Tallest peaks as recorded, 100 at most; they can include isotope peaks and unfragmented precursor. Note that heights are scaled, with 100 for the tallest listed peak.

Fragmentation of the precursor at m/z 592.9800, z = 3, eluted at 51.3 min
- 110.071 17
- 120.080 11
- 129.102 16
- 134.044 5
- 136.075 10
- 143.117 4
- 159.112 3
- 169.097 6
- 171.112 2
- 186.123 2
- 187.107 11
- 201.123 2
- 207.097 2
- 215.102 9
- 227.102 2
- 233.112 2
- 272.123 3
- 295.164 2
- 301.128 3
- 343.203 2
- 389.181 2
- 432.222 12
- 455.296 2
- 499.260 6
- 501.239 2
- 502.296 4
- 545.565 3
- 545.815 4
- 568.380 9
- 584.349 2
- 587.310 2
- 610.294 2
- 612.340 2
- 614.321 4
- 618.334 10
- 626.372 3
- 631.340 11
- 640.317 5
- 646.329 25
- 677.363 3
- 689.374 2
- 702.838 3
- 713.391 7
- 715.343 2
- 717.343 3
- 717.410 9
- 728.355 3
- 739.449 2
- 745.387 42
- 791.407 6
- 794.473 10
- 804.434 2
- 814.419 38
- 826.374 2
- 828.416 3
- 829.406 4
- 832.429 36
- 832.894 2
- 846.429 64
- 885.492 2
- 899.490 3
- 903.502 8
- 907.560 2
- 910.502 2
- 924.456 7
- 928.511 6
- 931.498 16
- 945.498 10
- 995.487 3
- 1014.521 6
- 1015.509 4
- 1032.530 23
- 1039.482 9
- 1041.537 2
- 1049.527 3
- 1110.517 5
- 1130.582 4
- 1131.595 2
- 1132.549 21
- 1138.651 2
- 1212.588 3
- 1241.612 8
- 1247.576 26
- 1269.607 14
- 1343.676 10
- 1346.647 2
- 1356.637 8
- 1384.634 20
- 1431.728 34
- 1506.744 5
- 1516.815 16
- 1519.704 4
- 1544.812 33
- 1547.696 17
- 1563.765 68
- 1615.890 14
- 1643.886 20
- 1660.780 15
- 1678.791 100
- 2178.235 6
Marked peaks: 846.429 = y7 | 814.419 = b7-H2O | 832.429 = b7 | 1431.728 = b12 | 1544.812 = b13 | 646.329 = b5 | 1643.886 = b14 | 1516.815 = a13 | 931.498 = b8 | 1615.890 = a14 | 187.107 = int. VS | 631.340 = y5 | 120.080 = imm. F | 618.334 = a5 | 945.498 = y8 | 215.102 = y2-H2O | 903.502 = a8 | 499.260 = b4 | 169.097 = int. VS-H2O | 134.044 = y1 | 502.296 = y4 | 829.406 = y7-NH3 | 1015.509 = b9-NH3 | 159.112 = int. VS-CO | 728.355 = y6-NH3 | 828.416 = y7-H2O | 804.434 = a7 | 501.239 = int. TNER | 233.112 = y2 | 201.123 = int. VT
Putative IDs:
1. NDRIFVSVTNERLVD	99%
Chemical formula: C76H125N23O26; Error: +0.9 ppm; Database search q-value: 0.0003; Precursor neutral mass: 1775.918 Da; Order not fixed by the main ion series: N1-I4, V6-S7, T9-N10
Looks chimeric with: VDGYFRLTADAHHYL (3+, m/z 593.29): 272.123 = b3 | 295.164 = y2 | 432.222 = y3 | 640.317 = y5 | 1343.676 = y11 | 1346.647 = b12 | 1506.744 = y12 | 1563.765 = y13 | 1678.791 = y14

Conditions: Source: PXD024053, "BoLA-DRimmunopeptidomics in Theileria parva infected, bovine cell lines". Species of origin: Bos taurus. The peptides were not produced by a protease digestion step.